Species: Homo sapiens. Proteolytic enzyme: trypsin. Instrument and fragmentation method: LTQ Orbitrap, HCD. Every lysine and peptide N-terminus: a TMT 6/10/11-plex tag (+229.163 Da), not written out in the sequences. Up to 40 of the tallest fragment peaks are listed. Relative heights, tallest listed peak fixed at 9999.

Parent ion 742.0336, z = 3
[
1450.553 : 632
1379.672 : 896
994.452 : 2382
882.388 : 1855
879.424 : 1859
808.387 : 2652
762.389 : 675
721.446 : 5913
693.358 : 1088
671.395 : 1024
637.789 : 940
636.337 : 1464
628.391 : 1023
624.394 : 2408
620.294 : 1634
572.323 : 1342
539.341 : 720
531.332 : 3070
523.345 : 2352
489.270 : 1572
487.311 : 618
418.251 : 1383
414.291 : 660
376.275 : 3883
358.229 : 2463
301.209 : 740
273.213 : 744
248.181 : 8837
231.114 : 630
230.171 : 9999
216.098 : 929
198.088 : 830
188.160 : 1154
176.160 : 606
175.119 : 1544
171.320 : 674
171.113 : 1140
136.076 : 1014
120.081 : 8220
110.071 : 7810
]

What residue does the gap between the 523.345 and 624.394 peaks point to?
Gap of 101.049 observed, consistent with residue mass 101.048 for threonine (T).

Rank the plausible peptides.
1) QMFGN[Deamidated]ADM[Oxidation]NTFPTFK, firm

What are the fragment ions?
{"376.275": "y1", "523.345": "y2", "624.394": "y3", "721.446": "y4", "358.229": "b1", "489.270": "b2", "636.337": "b3", "693.358": "b4", "808.387": "b5", "879.424": "b6", "994.452": "b7", "198.088": "internal NT-H2O", "216.098": "internal NT", "120.081": "F immonium", "230.171": "whole tag"}